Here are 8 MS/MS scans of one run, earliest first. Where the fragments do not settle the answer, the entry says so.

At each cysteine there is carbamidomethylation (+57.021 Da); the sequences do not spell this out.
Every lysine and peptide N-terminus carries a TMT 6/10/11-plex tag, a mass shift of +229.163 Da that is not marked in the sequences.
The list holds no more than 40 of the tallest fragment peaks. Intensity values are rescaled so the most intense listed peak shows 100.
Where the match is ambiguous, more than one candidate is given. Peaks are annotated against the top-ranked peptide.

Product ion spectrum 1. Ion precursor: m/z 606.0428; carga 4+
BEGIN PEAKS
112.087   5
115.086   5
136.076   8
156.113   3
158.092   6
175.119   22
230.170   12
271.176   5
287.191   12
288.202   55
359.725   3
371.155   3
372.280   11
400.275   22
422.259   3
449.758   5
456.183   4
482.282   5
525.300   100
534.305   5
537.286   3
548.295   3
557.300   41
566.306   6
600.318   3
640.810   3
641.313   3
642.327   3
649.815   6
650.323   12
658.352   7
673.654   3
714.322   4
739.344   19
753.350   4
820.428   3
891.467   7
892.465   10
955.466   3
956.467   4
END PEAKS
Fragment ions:
175.119: y1
288.202: y2
658.352: y6
287.191: b1
537.286: b3
739.344: b5
158.092: y1-NH3
271.176: y2-NH3
422.259: a2
371.155: PTGD internal
112.087: imm. R-NH3
136.076: imm. Y
230.170: intact tag
Candidates:
  GYSSN[Deamidated]Y[Phospho]RRSPERPTGDLR 60%
  GYSSNYRRS[Phospho]PERPTGDLR with an M+1 precursor 15%
  GYSS[Phospho]NYRRSPERPTGDLR with an M+1 precursor 5%
  GYSSNY[Phospho]RRSPERPTGDLR with an M+1 precursor 5%

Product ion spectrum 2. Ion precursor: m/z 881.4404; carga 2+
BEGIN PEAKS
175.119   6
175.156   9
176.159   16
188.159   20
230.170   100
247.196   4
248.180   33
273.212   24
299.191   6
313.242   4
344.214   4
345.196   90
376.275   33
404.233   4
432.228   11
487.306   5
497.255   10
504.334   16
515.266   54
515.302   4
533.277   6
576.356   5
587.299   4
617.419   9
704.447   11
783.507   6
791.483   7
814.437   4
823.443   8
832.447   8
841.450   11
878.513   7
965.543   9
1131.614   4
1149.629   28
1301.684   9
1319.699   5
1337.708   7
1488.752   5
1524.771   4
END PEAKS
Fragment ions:
376.275: y1
504.334: y2
617.419: y3
704.447: y4
791.483: y5
878.513: y6
965.543: y7
1149.629: y9
345.196: b1
487.306: y2-NH3
1131.614: y9-H2O
1319.699: y11-H3PO4
515.266: b3-H3PO4
832.447: parent-H3PO4^2+
230.170: intact tag
Candidates:
  N[Deamidated]S[Phospho]TPSSSSSLQK 90%
Modified residues: deamidation on N1 and phosphorylation on S2

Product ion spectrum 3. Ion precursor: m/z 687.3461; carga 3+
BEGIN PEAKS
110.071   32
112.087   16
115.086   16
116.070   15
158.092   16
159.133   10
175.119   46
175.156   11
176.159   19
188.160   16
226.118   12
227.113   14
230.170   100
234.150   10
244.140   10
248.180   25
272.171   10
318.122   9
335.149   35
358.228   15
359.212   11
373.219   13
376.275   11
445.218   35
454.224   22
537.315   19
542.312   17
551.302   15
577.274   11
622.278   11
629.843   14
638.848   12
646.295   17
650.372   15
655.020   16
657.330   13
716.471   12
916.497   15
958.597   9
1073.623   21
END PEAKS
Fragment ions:
175.119: y1
335.149: y2
577.274: y4
359.212: b1
716.471: b2
958.597: b4
1073.623: b5
537.315: b5^2+
158.092: y1-NH3
318.122: y2-NH3
646.295: y5-H2O
445.218: y7-H3PO4^2+
112.087: imm. R-NH3
230.170: intact tag
Candidates:
  EKLEN[Deamidated]S[Phospho]RSLECR 90%
Modified residues: deamidation on N5 and phosphorylation on S6

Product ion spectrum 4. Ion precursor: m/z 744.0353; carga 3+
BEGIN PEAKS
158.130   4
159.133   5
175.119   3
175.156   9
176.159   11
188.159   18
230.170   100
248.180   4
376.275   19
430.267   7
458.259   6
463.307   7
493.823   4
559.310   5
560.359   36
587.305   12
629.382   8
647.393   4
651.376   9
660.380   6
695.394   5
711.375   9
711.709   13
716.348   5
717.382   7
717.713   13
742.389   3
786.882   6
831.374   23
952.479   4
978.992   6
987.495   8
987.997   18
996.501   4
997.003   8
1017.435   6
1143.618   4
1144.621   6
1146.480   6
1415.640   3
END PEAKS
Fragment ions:
376.275: y1
463.307: y2
560.359: y3
458.259: b2
587.305: b3
716.348: b4
831.374: b5
1017.435: b7
1146.480: b8
629.382: y4-H3PO4
493.823: y5-H3PO4^2+
651.376: y8-H3PO4^2+
786.882: b10-H3PO4^2+
430.267: a2
559.310: a3
711.375: parent-H3PO4^3+
230.170: intact tag
711.709: parent-H3PO4^3+ M+1
Candidates:
  PMEEDGEEKS[Phospho]PSK 99%
Modified residues: phosphorylation on S10

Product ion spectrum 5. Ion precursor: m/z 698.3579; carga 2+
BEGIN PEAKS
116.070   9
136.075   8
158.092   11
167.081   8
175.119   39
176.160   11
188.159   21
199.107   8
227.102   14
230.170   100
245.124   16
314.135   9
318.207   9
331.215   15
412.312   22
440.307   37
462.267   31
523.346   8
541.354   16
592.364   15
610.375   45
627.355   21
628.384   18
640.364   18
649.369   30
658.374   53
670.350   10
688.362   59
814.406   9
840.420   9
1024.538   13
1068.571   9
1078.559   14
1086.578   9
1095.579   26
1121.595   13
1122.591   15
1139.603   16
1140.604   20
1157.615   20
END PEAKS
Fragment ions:
175.119: y1
462.267: y4
688.362: y6
440.307: b2
541.354: b3
158.092: y1-NH3
245.124: y2-NH3
670.350: y6-H2O
523.346: b3-H2O
610.375: b4-H3PO4
412.312: a2
649.369: parent-H3PO4^2+
314.135: PES internal
230.170: intact tag
Candidates:
  PLTS[Phospho]PESLSR 75%

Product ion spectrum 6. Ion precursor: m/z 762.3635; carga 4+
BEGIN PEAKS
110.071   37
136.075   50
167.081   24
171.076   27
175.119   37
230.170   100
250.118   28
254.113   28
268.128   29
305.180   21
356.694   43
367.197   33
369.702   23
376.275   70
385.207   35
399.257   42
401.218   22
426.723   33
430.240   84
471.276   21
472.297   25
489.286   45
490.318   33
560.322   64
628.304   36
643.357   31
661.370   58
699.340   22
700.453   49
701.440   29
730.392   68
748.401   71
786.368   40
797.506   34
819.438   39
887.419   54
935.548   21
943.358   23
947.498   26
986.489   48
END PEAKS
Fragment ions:
175.119: y1
430.240: y4
489.286: b3
560.322: b4
661.370: b5
748.401: b6
819.438: b7
947.498: b8
628.304: y6-H3PO4
699.340: y7-H3PO4
786.368: y8-H3PO4
887.419: y9-H3PO4
986.489: y10-H3PO4
471.276: b3-H2O
643.357: b5-H2O
730.392: b6-H2O
385.207: PTSV internal
230.170: intact tag
Candidates:
  GTTATSAQANSTPTSVASVVTSAES[Phospho]PASR with an M+1 precursor 90%
Modified residues: phosphorylation on S25

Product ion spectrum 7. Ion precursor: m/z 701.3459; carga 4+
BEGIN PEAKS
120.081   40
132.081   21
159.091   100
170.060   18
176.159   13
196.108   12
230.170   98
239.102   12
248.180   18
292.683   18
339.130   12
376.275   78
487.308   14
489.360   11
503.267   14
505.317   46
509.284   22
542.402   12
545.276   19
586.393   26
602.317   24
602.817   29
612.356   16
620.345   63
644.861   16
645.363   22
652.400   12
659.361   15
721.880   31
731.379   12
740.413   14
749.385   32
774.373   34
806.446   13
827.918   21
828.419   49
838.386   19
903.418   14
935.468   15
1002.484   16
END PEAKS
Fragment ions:
376.275: y1
505.317: y2
620.345: y3
749.385: y4
935.468: y5
545.276: b3
509.284: b5^2+
602.317: b7^2+
487.308: y2-H2O
731.379: y4-H2O
721.880: b10-H3PO4^2+
827.918: b12-H3PO4^2+
159.091: imm. W
230.170: intact tag
602.817: b7^2+ M+1
828.419: b12-H3PO4^2+ M+1
Candidates:
  AEDKDEGIGS[Phospho]PDIWEDEK with an M+2 precursor 99%
Modified residues: phosphorylation on S10

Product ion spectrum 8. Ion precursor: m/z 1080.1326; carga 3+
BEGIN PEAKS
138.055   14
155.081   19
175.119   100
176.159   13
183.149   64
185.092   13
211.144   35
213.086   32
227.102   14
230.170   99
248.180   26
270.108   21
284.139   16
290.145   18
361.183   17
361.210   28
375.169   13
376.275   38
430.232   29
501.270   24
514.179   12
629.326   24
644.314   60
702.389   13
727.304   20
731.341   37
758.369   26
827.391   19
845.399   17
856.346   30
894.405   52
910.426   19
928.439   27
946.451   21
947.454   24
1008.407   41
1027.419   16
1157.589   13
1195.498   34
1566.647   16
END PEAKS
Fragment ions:
175.119: y1
290.145: y2
361.183: y3
644.314: y5
731.341: y6
894.405: y7
1195.498: y10
361.210: b1
727.304: b4
856.346: b5
430.232: b2-H3PO4
501.270: b3-H3PO4
629.326: b4-H3PO4
758.369: b5-H3PO4
845.399: b6-H3PO4
946.451: b7-H3PO4
155.081: GP internal
183.149: PI-CO internal
185.092: SP internal
211.144: PI internal
213.086: PD internal
270.108: GPD internal
284.139: PW internal
375.169: IM[Oxidation]N internal
514.179: PDGED internal
230.170: intact tag
947.454: b7-H3PO4 M+1
Candidates:
  MS[Phospho]AQESTPIM[Oxidation]NGVTGPDGEDYSPWADR with an M+2 precursor 60%
  MS[Phospho]AQESTPIM[Oxidation]N[Deamidated]GVTGPDGEDYSPWADR with an M+1 precursor 35%
A deamidated peptide is hard to tell from a heavier isotope of the unmodified one.

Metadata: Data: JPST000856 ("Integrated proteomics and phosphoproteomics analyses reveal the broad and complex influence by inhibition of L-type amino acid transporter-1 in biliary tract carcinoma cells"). Organism(s): Homo sapiens. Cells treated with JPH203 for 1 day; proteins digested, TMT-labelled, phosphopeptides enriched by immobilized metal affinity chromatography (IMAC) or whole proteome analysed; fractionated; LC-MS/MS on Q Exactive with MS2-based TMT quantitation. Conditions of this sample: strain: KKU-213; material: biliary tract cancer cells; extract: IMAC phosphopeptide enrichment. Digestion enzyme: trypsin. Spectra were acquired on Q Exactive.